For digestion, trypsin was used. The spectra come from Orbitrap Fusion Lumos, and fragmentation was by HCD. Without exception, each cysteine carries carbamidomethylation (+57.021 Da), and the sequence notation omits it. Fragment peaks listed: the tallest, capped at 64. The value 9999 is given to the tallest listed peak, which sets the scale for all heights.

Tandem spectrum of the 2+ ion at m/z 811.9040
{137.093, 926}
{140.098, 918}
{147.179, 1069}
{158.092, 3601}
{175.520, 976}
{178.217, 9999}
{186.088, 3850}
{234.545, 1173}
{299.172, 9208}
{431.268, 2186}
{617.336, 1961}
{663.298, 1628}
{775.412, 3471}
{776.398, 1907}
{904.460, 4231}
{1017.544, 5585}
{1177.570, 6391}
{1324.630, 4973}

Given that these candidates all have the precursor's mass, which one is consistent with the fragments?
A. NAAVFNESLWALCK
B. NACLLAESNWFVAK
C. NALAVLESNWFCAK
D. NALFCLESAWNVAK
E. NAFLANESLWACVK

The answer is NALFCLESAWNVAK, option D. Matches among the b and y ions: 1 for A, 1 for B, 3 for C, 9 for D and 3 for E.

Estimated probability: 99%
Labelled peaks: 158.09: a(2) | 186.09: b(2) | 299.17: b(3) | 431.27: y(4) | 617.34: y(5) | 775.41: y(7) | 904.46: y(8) | 1017.54: y(9) | 1177.57: y(10) | 1324.63: y(11)